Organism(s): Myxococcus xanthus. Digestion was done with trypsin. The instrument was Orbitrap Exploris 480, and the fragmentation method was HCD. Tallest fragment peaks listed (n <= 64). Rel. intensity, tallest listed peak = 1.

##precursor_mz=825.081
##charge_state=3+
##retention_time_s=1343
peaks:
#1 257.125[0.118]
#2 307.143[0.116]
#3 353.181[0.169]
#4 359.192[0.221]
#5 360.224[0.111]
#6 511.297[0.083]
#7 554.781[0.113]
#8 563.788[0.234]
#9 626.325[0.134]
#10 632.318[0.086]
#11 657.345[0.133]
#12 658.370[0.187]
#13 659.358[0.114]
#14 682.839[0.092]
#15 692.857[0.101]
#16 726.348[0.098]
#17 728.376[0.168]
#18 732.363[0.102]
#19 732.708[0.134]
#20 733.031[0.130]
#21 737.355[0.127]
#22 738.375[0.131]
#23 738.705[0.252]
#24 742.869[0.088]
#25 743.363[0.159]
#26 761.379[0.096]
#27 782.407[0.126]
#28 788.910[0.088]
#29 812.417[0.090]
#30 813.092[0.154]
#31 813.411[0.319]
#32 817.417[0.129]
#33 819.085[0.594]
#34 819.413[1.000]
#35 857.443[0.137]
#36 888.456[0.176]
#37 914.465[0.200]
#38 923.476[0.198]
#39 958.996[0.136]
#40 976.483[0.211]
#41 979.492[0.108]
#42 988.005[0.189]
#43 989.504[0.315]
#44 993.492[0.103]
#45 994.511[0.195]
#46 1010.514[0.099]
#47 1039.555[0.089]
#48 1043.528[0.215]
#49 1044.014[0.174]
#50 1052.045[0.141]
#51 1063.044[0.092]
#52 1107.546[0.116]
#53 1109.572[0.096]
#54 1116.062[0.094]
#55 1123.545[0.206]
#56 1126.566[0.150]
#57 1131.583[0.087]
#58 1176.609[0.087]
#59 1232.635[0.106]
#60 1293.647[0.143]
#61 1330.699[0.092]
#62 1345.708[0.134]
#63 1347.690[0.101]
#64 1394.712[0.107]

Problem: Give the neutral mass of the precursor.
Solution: Computed: 2472.221 Da. Method: (m/z − 1.00728) × 3.

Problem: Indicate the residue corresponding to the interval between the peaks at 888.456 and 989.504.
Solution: Between the peaks lies a gap of 101.048, matching threonine (T), for which the residue mass is 101.048.

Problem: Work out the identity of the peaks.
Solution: 360.22 = y3, 626.33 = y5, 888.46 = y7, 989.50 = y8, 1126.57 = y9, 563.79 = y9++, 632.32 = y10++, 682.84 = y11++, 732.36 = y12++, 788.91 = y13++, 857.44 = y14++, 914.47 = y15++, 988.01 = y16++, 1052.05 = y17++, 1116.06 = y18++, 1010.51 = b8, 1109.57 = b9, 1347.69 = b11, 742.87 = b12++, 554.78 = y9-H2O++, 979.49 = y16-NH3++, 1043.53 = y17-NH3++, 1107.55 = y18-NH3++, 353.18 = b3-H2O, 993.49 = b8-NH3, 819.09 = precursor-H2O+++, 819.41 = precursor-NH3+++, 257.13 = QQ internal

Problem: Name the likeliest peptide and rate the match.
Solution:
* ELQQFNHLVTHHTYVHENVK, probability 99%

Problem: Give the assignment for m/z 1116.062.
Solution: mz=1116.062; ion=y18++; description=the last 18 residues (QQFNHLVTHHTYVHENVK), charge 2+

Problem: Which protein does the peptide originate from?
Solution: Citrate synthase (HNV28_02075, A0A7Y4IEF4), residues 103 to 122.

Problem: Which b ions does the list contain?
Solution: b8, b9, b11 and b12.